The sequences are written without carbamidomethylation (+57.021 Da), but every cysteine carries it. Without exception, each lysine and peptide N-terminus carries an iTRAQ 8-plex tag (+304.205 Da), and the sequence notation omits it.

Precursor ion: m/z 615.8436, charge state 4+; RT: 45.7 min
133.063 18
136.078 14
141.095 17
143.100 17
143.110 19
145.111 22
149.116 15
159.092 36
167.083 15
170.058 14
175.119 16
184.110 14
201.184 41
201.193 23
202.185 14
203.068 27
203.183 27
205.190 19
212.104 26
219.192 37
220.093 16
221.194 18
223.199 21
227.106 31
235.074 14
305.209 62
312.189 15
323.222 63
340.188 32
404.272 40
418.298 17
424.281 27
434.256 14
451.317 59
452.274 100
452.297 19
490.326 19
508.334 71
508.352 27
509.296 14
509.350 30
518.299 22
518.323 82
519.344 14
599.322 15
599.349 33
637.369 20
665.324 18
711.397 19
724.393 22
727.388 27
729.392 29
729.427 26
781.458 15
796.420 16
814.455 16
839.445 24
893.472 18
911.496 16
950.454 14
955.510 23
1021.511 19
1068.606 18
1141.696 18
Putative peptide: VNPNPELLSLLQNSEGK
Confidence: 90%
Next best: nothing close
Calculated mass: 2459.3845 Da
Error: -15.9 ppm
Matched intensity: 23%
From protein: PDZ domain-containing protein (SYNPO2, A0ABI7XM53)
Protein positions: 704-720
Organism: Felis catus
Precursor neutral mass: 2459.345 Da
Interpreted peaks: 451.317: y1; 508.334: y2; 518.323: b2; 729.427: b4; 955.510: b6; 1068.606: b7; 711.397: b4-H2O; 490.326: a2; 305.209: cleaved tag

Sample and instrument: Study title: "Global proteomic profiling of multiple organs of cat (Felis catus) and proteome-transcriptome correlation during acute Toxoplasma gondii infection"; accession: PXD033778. The sample comes from Felis catus. Experimental condition: time: 7 days post-infection. The protease used was trypsin. Spectra from TripleTOF 5600.